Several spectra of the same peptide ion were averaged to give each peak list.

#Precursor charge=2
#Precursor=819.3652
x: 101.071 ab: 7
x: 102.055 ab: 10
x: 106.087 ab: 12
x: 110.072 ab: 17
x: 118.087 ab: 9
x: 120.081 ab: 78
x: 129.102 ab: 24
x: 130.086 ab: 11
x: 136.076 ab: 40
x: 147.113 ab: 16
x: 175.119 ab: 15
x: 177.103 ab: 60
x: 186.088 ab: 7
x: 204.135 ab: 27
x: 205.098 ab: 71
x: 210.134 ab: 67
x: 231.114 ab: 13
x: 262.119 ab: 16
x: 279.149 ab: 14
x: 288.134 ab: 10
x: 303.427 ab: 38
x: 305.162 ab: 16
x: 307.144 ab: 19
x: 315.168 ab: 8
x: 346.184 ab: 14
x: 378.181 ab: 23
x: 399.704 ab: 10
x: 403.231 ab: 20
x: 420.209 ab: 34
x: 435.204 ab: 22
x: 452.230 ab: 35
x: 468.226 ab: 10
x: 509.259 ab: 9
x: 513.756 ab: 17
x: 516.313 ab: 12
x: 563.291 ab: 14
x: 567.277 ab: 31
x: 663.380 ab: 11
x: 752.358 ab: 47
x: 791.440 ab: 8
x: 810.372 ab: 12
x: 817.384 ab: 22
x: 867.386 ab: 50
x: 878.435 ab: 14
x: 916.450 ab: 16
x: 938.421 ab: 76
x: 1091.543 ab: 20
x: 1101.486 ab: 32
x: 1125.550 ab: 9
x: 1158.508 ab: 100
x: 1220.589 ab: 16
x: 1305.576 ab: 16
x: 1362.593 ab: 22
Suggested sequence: GFAGFGYADGQFSEGK, confident, 99%
Mods: none; Molecular formula: C75H100N18O24; Calculated mass: 1636.7158 Da; Matched intensity: 58%; Backbone bonds with an ion: 11 of 15; Protein match: Poly-beta-1,6-N-acetyl-D-glucosamine export protein (pgaA, P69434); Residues: 557-572; Taxon: Escherichia coli; Order not fixed by the main ion series: G1-F2, G4-F5, G10-Q11, S13-E14
Labelled peaks:
mz,ion
101.071,imm Q
102.055,imm E
120.081,imm F
129.102,y1-H2O
130.086,y1-NH3
136.076,imm Y
147.113,y1
177.103,a2
186.088,int. GQ
204.135,y2
205.098,b2
262.119,int. GFG
315.168,y3-H2O
420.209,y4
567.277,y5
752.358,y7
867.386,y8
938.421,y9
1101.486,y10
1158.508,y11
1362.593,y13

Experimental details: This sample is of Escherichia coli origin. Fragmented by HCD.